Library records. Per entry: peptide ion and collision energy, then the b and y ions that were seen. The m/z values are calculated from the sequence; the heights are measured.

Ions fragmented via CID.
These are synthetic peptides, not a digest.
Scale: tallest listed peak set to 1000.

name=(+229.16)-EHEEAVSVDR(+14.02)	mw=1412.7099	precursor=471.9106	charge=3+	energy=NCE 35
189.135	60 (y1)
248.639	50 (b2 2+)
295.169	10 (y5 2+)
304.162	40 (y2)
313.161	200 (b3 2+)
330.687	20 (y6 2+)
359.213	50 (b1)
377.682	430 (b4 2+)
403.230	100 (y3)
413.201	1000 (b5 2+)
459.730	40 (y8 2+)
462.735	140 (b6 2+)
490.262	520 (y4)
496.272	240 (b2)
506.251	70 (b7 2+)
589.330	240 (y5)
613.299	30 (b9 2+)
625.314	40 (b3)
660.367	190 (y6)
754.357	20 (b4)
789.410	70 (y7)
825.394	40 (b5)

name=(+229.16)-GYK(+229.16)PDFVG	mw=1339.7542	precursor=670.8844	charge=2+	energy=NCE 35
450.255	10 (b2)
510.300	1000 (b5 2+)
583.834	160 (b6 2+)
633.368	140 (b7 2+)
807.513	20 (b3)
891.514	10 (y6)

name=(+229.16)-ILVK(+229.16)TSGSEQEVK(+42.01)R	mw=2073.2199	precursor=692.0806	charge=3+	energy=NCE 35
343.254	190 (b1)
345.224	30 (y2)
444.293	200 (y3)
456.338	340 (b2)
507.360	140 (b5 2+)
550.876	200 (b6 2+)
555.407	130 (b3)
573.336	50 (y4)
579.387	80 (b7 2+)
622.903	150 (b8 2+)
701.394	130 (y5)
751.453	300 (b10 2+)
760.418	290 (y11 2+)
809.952	310 (y12 2+)
815.974	1000 (b11 2+)
830.437	40 (y6)
865.509	380 (b12 2+)
866.494	960 (y13 2+)
912.665	20 (b4)
917.469	60 (y7)
950.561	430 (b13 2+)
974.490	180 (y8)
1061.522	130 (y9)
1162.570	130 (y10)
1519.828	10 (y11)

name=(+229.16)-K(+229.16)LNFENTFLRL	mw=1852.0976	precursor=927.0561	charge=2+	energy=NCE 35
545.837	30 (b5 2+)
548.355	40 (y4)
587.428	260 (b1)
602.858	70 (b6 2+)
649.403	60 (y5)
653.382	250 (b7 2+)
700.512	110 (b2)
726.916	250 (b8 2+)
763.446	270 (y6)
783.458	240 (b9 2+)
814.555	210 (b3)
861.509	1000 (b10 2+)
892.489	60 (y7)
961.624	60 (b4)
1039.557	80 (y8)
1090.666	240 (b5)
1153.600	120 (y9)
1204.709	70 (b6)
1266.684	200 (y10)
1305.757	40 (b7)
1452.825	50 (b8)
1565.909	70 (b9)

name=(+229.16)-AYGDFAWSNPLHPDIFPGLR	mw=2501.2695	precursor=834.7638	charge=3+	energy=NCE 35
288.203	20 (y2)
301.207	50 (b1)
345.224	270 (y3)
442.277	70 (y4)
457.758	60 (y8 2+)
464.271	20 (b2)
521.292	50 (b3)
526.288	100 (y9 2+)
582.830	10 (y10 2+)
589.346	100 (y5)
631.356	180 (y11 2+)
636.319	160 (b4)
688.378	60 (y12 2+)
702.430	230 (y6)
731.894	80 (y13 2+)
783.387	80 (b5)
794.891	520 (b12 2+)
817.457	210 (y7)
824.933	320 (y14 2+)
843.417	10 (b13 2+)
854.425	220 (b6)
860.452	20 (y15 2+)
900.931	200 (b14 2+)
914.509	1000 (y8)
933.986	80 (y16 2+)
957.473	70 (b15 2+)
1020.010	60 (y18 2+)
1031.007	180 (b16 2+)
1040.504	110 (b7)
1051.568	150 (y9)
1079.533	50 (b17 2+)
1101.542	40 (y19 2+)
1108.044	70 (b18 2+)
1127.536	80 (b8)
1164.652	130 (y10)
1241.579	220 (b9)
1261.705	70 (y11)
1375.748	20 (y12)
1451.716	160 (b11)
1588.775	20 (b12)

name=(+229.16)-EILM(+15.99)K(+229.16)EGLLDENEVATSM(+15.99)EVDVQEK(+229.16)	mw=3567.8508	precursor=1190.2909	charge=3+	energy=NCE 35
376.276	128 (y1)
472.297	51 (b2)
505.318	128 (y2)
545.341	26 (b5 2+)
585.381	51 (b3)
609.862	103 (b6 2+)
633.377	308 (y3)
694.915	103 (b8 2+)
705.853	26 (y10 2+)
732.416	513 (b4)
741.371	51 (y11 2+)
751.457	128 (b9 2+)
790.906	26 (y12 2+)
808.970	744 (b10 2+)
847.472	410 (y5)
873.492	205 (b11 2+)
930.513	179 (b12 2+)
946.541	231 (y6)
976.970	51 (y15 2+)
995.034	359 (b13 2+)
1034.483	51 (y16 2+)
1044.569	1000 (b14 2+)
1075.583	205 (y7)
1080.087	359 (b15 2+)
1089.674	77 (b5)
1091.025	103 (y17 2+)
1130.611	231 (b16 2+)
1147.567	205 (y18 2+)
1174.127	103 (b17 2+)
1176.078	51 (y19 2+)
1218.717	51 (b6)
1222.619	205 (y8)
1240.599	51 (y20 2+)
1247.645	128 (b18 2+)
1275.738	51 (b7)
1309.651	333 (y9)
1312.166	205 (b19 2+)
1361.700	385 (b20 2+)
1388.822	154 (b8)
1410.698	461 (y10)
1419.228	282 (y21 2+)
1468.748	410 (b22 2+)
1481.735	461 (y11)
1492.746	103 (y22 2+)
1501.906	128 (b9)
1532.777	77 (b23 2+)
1549.288	51 (y23 2+)
1580.804	154 (y12)
1597.298	205 (b24 2+)
1605.830	26 (y24 2+)
1616.933	51 (b10)
1709.847	26 (y13)
1745.976	26 (b11)
1952.932	128 (y15)
1989.062	51 (b13)

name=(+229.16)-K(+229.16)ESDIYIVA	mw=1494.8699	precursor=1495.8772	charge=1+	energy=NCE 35
587.428	80 (b1)
716.471	90 (b2)
803.503	40 (b3)
918.530	940 (b4)
1031.614	330 (b5)
1194.677	670 (b6)
1307.761	960 (b7)
1406.830	1000 (b8)

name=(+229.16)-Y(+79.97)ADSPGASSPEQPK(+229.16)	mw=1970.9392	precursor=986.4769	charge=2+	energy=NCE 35
376.276	60 (y1)
473.328	540 (y2)
544.237	50 (b2)
601.387	90 (y3)
659.264	1000 (b3)
730.430	50 (y4)
746.296	140 (b4)
827.482	480 (y5)
843.349	40 (b5)
900.370	70 (b6)
914.514	230 (y6)
971.407	140 (b7)
1001.547	90 (y7)
1058.439	30 (b8)
1072.584	50 (y8)
1129.605	120 (y9)
1145.471	30 (b9)
1226.658	310 (y10)
1242.524	30 (b10)
1313.690	720 (y11)
1371.567	170 (b11)
1428.717	30 (y12)
1499.754	300 (y13)
1596.678	10 (b13)

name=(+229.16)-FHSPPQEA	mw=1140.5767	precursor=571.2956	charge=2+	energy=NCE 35
219.098	20 (y2)
347.156	10 (y3)
349.695	20 (b4 2+)
377.239	30 (b1)
398.221	50 (b5 2+)
444.209	100 (y4)
462.250	530 (b6 2+)
514.298	320 (b2)
526.772	1000 (b7 2+)
541.262	660 (y5)
601.330	630 (b3)
628.294	160 (y6)
698.382	40 (b4)
795.435	10 (b5)
923.494	50 (b6)

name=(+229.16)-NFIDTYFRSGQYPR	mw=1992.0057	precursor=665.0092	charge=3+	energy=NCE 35
344.213	20 (b1)
491.282	30 (b2)
587.294	10 (y9 2+)
604.366	30 (b3)
620.315	30 (y5)
637.817	1000 (y10 2+)
643.840	40 (b8 2+)
695.331	10 (y11 2+)
707.347	70 (y6)
719.393	400 (b4)
751.873	20 (y12 2+)
779.896	100 (b11 2+)
820.440	30 (b5)
825.407	30 (y13 2+)
861.428	110 (b12 2+)
909.954	40 (b13 2+)
983.504	30 (b6)

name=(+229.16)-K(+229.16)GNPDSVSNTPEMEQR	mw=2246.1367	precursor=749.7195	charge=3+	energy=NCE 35
294.218	20 (b1 2+)
303.178	130 (y2)
322.728	20 (b2 2+)
379.750	210 (b3 2+)
395.182	30 (y6 2+)
428.276	20 (b4 2+)
432.220	30 (y3)
445.705	20 (y7 2+)
485.790	1000 (b5 2+)
529.306	210 (b6 2+)
563.261	180 (y4)
578.840	260 (b7 2+)
587.428	70 (b1)
595.777	10 (y10 2+)
622.356	110 (b8 2+)
644.450	10 (b2)
679.377	250 (b9 2+)
692.303	30 (y5)
696.807	40 (y12 2+)
729.901	520 (b10 2+)
745.333	10 (y13 2+)
758.492	90 (b3)
778.428	20 (b11 2+)
789.356	450 (y6)
830.865	10 (y15 2+)
842.949	100 (b12 2+)
890.404	100 (y7)
908.469	90 (b13 2+)
970.572	50 (b5)
972.990	130 (b14 2+)
1004.447	150 (y8)
1037.020	120 (b15 2+)
1057.604	40 (b6)
1091.479	220 (y9)
1156.673	60 (b7)
1190.547	40 (y10)
1243.705	10 (b8)
1277.579	230 (y11)
1458.795	20 (b10)
1489.659	20 (y13)

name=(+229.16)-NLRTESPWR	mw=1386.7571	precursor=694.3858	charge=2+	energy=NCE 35
344.213	110 (b1)
361.198	20 (y2)
422.248	60 (b5 2+)
457.297	70 (b2)
458.251	120 (y3)
465.764	30 (b6 2+)
514.290	30 (b7 2+)
522.783	40 (y8 2+)
545.283	1000 (y4)
607.330	200 (b8 2+)
613.398	100 (b3)
674.326	80 (y5)
714.446	60 (b4)
775.373	160 (y6)
843.489	730 (b5)
930.521	80 (b6)
931.474	50 (y7)
1027.573	40 (b7)
1044.558	20 (y8)
1213.653	290 (b8)

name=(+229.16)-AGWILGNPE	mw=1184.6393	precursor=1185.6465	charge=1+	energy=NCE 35
358.229	50 (b2)
359.156	30 (y3)
416.178	10 (y4)
529.262	30 (y5)
544.308	330 (b3)
642.346	20 (y6)
657.392	440 (b4)
770.476	380 (b5)
827.498	220 (b6)
828.425	480 (y7)
885.446	20 (y8)
941.541	1000 (b7)
1038.593	80 (b8)